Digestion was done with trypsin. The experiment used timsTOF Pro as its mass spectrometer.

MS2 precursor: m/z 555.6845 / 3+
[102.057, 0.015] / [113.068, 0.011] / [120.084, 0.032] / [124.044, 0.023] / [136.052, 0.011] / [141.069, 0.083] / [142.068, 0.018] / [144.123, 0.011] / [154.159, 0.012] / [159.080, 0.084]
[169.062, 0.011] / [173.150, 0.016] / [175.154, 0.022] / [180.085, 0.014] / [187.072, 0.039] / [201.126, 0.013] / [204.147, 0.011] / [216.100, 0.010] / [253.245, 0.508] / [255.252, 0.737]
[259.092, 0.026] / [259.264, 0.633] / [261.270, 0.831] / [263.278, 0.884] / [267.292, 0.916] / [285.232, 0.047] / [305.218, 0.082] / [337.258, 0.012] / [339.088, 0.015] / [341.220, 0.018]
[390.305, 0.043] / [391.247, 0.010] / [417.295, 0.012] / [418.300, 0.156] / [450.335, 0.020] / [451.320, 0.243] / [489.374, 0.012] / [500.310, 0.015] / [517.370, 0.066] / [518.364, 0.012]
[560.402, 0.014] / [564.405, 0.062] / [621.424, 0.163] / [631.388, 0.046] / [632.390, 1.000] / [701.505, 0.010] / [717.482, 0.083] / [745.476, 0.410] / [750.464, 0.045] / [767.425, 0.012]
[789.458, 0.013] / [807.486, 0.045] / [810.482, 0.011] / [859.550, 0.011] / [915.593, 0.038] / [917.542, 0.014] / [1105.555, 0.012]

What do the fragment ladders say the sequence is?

The 3+ precursor ion, m/z 555.6845, has neutral mass 1664.032 Da.

y ions read from the C-terminal end; the starting point is water plus a proton (19.018):
y1 451.320: +432.302 = K(+304.21)
y2 564.405: +113.085 = L/I
y3 621.424: +57.019 = G
y4 750.464: +129.040 = E
y5 807.486: +57.022 = G
How far from the last y ion to MH+? 857.55 = residues not identified by this step

Beginning at a proton (1.007), read the b ions from the N-terminus:
b1 418.300: +417.293 = L/I with the terminal +304.21
b2 517.370: +99.070 = V
b3 632.390: +115.020 = D
b4 745.476: +113.086 = L/I
b6 915.593: +170.117 = possibly A + V, or G + L/I

Joining the ladders at b 745.476 and y 807.486: 113.08 = L/I

This spectrum was matched to [TMTpro]-LVDLLGEGLK[TMTpro], which has a computed mass of 1664.037 Da. The ladders do not distinguish L from I.

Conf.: 99%
Matched peaks: 390.305 a1; 418.300 b1; 451.320 y1; 489.374 a2; 517.370 b2; 564.405 y2; 621.424 y3; 632.390 b3; 717.482 a4; 745.476 b4; 750.464 y4; 807.486 y5; 915.593 b6